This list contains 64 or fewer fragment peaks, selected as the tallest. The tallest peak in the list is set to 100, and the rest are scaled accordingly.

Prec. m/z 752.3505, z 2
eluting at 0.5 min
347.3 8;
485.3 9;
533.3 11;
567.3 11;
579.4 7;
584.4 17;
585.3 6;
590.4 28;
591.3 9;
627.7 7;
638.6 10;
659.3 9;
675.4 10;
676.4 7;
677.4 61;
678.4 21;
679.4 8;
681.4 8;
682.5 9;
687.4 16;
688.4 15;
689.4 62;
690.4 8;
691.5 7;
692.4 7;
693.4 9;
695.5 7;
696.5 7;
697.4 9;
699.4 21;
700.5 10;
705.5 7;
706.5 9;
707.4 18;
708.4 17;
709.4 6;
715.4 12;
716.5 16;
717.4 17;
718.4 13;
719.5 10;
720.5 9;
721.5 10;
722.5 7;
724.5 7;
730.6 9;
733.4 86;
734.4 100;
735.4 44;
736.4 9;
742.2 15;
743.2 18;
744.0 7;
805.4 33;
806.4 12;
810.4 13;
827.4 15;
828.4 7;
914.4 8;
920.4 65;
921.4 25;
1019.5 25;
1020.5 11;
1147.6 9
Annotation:
ion	m/z
y3 +ATR	347.3
y5 +GE	533.3
y6 +G	590.4
y7 +S	677.4
y9 +GA	805.4
y10 +D	920.4
y11 +V	1019.5
y12 +Q	1147.6
b4	485.3
b5 +V	584.4
b6 +D	699.4
b8 +GA	827.4
b9 +S	914.4
y7-H2O	659.3
b5-NH3	567.3
b6-H2O	681.4
b8-NH3	810.4
b5 isotope	585.3
y6 isotope	591.3
y7 isotope	678.4
b6 isotope	700.5
y9 isotope	806.4
b8 isotope	828.4
y10 isotope	921.4
y11 isotope	1020.5
Potential peptides:
1. LNEQVDGASGGEATR - 99%
Modifications: none | Chemical formula: C59H98N20O26 | Calculated monoisotopic mass: 1502.6961 Da | Precursor mass error: -6.4 ppm | Explained intensity: 41% | Backbone bonds with an ion: 8 of 14 | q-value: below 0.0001 | Measured neutral mass: 1502.686 Da

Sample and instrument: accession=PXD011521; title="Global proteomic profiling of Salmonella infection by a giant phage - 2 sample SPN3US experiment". Enzymatic digestion was performed using trypsin. Instrument | LTQ Orbitrap Velos. Fragments were measured at unit resolution, so match them within 0.5 m/z.